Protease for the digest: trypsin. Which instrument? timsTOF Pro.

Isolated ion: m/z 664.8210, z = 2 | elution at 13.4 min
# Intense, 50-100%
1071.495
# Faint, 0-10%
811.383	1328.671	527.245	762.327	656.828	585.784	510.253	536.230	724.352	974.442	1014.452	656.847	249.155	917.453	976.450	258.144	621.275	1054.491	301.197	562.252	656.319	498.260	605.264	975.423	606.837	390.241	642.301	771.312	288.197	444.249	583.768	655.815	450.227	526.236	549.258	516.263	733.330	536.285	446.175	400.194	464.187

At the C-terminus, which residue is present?
K, that is, lysine.

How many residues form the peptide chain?
A total of 12 residues.

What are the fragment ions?
510.253: y4; 724.352: y6; 811.383: y7; 974.442: y8; 1071.495: y9; 585.784: y10++; 258.144: b3; 527.245: y9-H2O++; 655.815: prec-H2O++; 562.252: internal-PYSDV; 656.319: prec-H2O++ isotope

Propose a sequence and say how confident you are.
* TGVPYSDVEAYK, 99%

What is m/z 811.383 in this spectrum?
The ion y7 accounts for m/z 811.383: the last 7 residues (SDVEAYK), charge 1+.